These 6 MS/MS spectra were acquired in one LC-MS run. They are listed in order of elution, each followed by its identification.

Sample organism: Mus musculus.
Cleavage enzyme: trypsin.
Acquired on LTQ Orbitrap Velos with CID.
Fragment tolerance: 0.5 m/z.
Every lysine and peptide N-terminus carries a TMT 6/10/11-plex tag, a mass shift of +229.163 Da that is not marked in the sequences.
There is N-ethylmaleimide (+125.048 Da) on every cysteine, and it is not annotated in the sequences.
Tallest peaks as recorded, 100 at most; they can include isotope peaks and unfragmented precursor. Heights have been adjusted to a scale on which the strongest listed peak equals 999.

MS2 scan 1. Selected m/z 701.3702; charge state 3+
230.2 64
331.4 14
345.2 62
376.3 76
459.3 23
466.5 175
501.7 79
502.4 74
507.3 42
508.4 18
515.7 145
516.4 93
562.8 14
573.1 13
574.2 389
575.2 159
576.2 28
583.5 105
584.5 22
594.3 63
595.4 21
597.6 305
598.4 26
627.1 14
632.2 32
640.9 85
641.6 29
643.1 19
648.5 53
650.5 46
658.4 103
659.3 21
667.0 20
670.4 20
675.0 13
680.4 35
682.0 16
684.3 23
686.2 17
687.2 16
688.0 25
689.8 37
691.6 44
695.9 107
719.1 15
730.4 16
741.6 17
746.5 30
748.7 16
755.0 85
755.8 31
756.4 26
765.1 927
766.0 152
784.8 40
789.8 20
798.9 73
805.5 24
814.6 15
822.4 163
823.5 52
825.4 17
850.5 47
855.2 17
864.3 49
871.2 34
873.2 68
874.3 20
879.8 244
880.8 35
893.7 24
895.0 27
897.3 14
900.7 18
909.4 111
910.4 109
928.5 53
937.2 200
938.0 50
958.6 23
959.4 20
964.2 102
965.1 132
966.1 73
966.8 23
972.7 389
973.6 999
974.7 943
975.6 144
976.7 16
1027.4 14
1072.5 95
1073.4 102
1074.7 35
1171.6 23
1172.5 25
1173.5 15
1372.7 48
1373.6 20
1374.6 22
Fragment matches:
mz,ion
376.3,y(1) +K
507.3,y(2) +M
594.3,y(3) +S
822.4,y(4) +C
909.4,y(5) +S
1072.5,y(6) +Y
1171.6,y(7) +V
765.1,y(8)^2 +K
879.8,y(10)^2 +ND
345.2,b(1) +D
459.3,b(2) +N
574.2,b(3) +D
466.5,b(4)^2 +K
515.7,b(5)^2 +V
597.6,b(6)^2 +Y
640.9,b(7)^2 +S
755.0,b(8)^2 +C
508.4,y(2) iso1
575.2,b(3) iso1
595.4,y(3) iso1
823.5,y(4) iso1
Peptide: DNDKVYSCSMK
Match probability: 99%
Could also be: none
Error: +4.5 ppm
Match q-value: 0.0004
Species: Mus musculus

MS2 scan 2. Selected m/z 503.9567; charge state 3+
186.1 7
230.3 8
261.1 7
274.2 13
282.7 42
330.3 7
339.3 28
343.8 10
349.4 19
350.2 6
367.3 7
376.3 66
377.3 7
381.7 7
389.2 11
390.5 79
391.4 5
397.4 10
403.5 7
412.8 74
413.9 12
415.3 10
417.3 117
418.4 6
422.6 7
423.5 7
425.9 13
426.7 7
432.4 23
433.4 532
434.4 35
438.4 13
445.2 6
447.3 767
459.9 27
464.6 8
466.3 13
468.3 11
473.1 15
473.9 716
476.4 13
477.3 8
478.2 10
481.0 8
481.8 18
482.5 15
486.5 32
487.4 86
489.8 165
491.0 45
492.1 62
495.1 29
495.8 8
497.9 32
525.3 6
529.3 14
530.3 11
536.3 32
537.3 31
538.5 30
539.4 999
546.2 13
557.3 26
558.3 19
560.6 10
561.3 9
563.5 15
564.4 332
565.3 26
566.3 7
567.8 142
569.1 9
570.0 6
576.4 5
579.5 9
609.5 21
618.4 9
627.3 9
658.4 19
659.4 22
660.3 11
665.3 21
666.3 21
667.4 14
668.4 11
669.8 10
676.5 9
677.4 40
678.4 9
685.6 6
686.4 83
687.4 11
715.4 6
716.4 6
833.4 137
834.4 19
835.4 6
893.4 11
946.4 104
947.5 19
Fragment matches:
mz,ion
376.3,y(1) +K
433.4,y(2) +G
564.4,y(3) +M
282.7,y(3)^2
677.4,y(4) +I
339.3,y(4)^2
412.8,y(5)^2 +F
686.4,b(5)
833.4,b(6) +F
417.3,b(6)^2
946.4,b(7) +I
473.9,b(7)^2
539.4,b(8)^2 +M
567.8,b(9)^2 +G
659.4,y(4)-H2O
377.3,y(1) iso1
434.4,y(2) iso1
565.3,y(3) iso1
660.3,y(4)-H2O iso1
678.4,y(4) iso1
687.4,b(5) iso1
834.4,b(6) iso1
947.5,b(7) iso1
Peptide: GNEGVFIMGK
Match probability: 99%
Could also be: none
Error: +3.7 ppm
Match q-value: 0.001

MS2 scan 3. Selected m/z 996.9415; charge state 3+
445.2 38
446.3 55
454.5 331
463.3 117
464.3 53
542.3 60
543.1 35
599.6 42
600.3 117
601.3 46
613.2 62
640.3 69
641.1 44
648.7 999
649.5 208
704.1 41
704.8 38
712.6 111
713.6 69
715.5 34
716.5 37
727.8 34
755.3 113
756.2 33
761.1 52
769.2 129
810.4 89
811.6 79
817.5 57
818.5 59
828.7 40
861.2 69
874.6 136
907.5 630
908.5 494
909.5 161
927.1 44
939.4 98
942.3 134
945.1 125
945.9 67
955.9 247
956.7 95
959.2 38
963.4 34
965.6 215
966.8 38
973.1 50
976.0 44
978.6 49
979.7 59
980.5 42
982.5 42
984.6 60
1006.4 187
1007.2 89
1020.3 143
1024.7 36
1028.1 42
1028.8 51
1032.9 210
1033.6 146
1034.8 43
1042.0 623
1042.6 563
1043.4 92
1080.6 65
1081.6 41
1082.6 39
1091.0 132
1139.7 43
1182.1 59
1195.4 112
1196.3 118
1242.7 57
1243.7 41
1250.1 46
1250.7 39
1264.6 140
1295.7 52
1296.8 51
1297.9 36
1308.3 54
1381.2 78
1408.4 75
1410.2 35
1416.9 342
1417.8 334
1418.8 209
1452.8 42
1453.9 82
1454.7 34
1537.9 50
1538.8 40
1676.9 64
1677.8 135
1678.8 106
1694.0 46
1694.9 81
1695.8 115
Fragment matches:
mz,ion
463.3,y(2) +SK
600.3,y(3) +H
810.4,y(5) +PL
907.5,y(6) +P
454.5,y(6)^2
978.6,y(7) +A
1242.7,y(9) +YT
1452.8,y(11) +PI
1694.0,y(13) +QL
715.5,b(2) +KQ
828.7,b(3) +L
1295.7,b(7)
648.7,b(7)^2
712.6,b(8)^2 +Q
769.2,b(9)^2 +L
817.5,b(10)^2 +P
955.9,b(12)^2 +IY
1006.4,b(13)^2 +T
1042.0,b(14)^2 +A
1195.4,b(17)^2 +PPL
446.3,y(2)-NH3
1032.9,b(14)-H2O^2
601.3,y(3) iso1
1243.7,y(9) iso1
1296.8,b(7) iso1
Peptide: KQLVRPDQLPIYTAPPLHSK
Match probability: 99%
Could also be: none
Error: +4.5 ppm
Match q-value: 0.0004
Species: Mus musculus

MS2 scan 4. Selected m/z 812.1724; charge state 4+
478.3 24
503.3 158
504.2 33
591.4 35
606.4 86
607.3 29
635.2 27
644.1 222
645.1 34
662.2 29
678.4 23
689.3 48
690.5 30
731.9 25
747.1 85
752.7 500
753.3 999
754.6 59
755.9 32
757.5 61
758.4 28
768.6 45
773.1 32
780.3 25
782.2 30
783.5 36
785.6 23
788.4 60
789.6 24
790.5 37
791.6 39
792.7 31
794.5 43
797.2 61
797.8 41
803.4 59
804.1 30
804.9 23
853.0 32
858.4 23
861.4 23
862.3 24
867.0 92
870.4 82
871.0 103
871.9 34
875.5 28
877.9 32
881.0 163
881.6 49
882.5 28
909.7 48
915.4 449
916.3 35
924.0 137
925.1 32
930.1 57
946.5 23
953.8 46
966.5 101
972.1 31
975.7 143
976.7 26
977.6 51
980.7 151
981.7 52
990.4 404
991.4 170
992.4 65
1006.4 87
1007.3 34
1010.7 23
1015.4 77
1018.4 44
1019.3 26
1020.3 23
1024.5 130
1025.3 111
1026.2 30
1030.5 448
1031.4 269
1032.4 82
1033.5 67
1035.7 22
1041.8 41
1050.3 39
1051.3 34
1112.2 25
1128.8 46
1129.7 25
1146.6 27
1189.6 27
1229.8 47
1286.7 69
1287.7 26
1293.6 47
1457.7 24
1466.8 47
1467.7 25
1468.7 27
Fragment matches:
mz,ion
606.4,y(4)
1189.6,y(7) +PKE
1286.7,y(8) +P
644.1,y(8)^2
870.4,y(12)^2
752.7,y(16)^3
503.3,b(3) +SAD
689.3,b(4) +W
788.4,b(5) +V
875.5,b(6) +S
990.4,b(7) +D
867.0,b(13)^2
924.0,b(14)^2 +N
980.7,b(15)^2 +I
881.0,b(19)^3
975.7,b(21)^3 +FH
504.2,b(3) iso1
607.3,y(4) iso1
991.4,b(7) iso1
1287.7,y(8) iso1
Peptide: SADWVSDWSSRPENIPPKEFHFR
Match probability: 99%
Could also be: none
Error: +4.5 ppm
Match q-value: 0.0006
Species: Mus musculus

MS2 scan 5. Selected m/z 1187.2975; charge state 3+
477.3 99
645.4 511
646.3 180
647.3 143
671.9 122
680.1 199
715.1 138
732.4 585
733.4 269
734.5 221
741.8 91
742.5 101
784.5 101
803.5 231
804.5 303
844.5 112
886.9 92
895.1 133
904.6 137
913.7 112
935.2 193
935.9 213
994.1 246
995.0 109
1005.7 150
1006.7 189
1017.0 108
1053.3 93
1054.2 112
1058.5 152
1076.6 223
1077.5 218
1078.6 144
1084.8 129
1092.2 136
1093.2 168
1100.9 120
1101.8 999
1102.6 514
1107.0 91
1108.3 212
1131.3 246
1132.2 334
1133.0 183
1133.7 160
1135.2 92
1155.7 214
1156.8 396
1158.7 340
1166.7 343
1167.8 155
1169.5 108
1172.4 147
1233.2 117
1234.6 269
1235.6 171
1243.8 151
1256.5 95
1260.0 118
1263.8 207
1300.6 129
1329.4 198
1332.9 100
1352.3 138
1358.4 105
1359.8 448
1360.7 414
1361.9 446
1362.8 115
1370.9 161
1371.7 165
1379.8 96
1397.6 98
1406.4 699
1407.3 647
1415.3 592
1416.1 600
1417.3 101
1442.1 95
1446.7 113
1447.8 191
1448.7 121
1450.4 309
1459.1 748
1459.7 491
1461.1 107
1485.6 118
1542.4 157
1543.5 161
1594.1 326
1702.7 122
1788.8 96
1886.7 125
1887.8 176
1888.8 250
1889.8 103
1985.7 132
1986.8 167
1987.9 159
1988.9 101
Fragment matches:
mz,ion
477.3,y(2) +TK
645.4,y(4) +PA
732.4,y(5) +S
803.5,y(6) +A
904.6,y(7) +T
1005.7,y(8) +T
1076.6,y(9) +A
1359.8,y(12) +PSV
1446.7,y(13) +S
886.9,y(16)^2 +VVQ
1084.8,b(8)
1542.4,b(28)^2
935.2,b(15)-H2O^2
1092.2,b(18)-H2O^2
646.3,y(4) iso1
733.4,y(5) iso1
1360.7,y(12) iso1
Peptide: LSTPLQTNCTASESVVQSPSVATTASPATK
Match probability: 90%
Could also be: none
Error: +6.0 ppm
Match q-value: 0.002
Species: Mus musculus

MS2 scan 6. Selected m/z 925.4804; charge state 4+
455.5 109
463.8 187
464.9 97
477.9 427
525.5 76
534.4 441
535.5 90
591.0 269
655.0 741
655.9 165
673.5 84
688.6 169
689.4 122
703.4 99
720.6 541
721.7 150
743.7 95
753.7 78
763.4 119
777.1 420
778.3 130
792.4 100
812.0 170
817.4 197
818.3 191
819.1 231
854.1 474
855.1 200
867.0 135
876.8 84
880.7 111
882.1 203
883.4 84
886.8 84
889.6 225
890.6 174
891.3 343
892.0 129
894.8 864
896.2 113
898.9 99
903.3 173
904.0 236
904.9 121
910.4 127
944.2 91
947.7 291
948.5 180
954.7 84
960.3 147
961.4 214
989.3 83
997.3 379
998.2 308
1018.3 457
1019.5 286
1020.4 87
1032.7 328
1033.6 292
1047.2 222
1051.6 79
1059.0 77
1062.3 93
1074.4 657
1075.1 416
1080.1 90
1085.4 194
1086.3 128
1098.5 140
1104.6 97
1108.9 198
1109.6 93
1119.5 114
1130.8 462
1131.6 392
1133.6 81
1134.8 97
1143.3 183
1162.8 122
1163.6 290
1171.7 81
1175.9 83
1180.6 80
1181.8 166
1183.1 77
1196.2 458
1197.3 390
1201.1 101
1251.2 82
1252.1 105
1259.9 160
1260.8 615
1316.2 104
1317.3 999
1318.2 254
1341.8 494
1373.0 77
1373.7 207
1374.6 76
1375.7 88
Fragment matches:
mz,ion
1018.3,y(10)
1375.7,y(11) +K
854.1,y(14)^2 +AME
960.3,y(16)^2 +LV
1074.4,y(17)^2 +C
1130.8,y(18)^2 +L
1196.2,y(19)^2 +M
1373.0,y(22)^2 +LLQ
703.4,b(4)
817.4,b(5) +N
477.9,b(6)^2 +H
534.4,b(7)^2 +L
1180.6,b(8) +L
655.0,b(9)^2 +Q
720.6,b(10)^2 +M
777.1,b(11)^2 +L
891.3,b(12)^2 +C
947.7,b(13)^2 +L
997.3,b(14)^2 +V
1032.7,b(15)^2 +A
1162.8,b(17)^2 +ME
1163.6,b(8)-NH3
1019.5,y(10) iso1
Peptide: DVMQNHLLQMLCLVAMEKPATTGSDDVR
Match probability: 99%
Could also be: none
Error: +5.9 ppm
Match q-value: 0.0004
Species: Mus musculus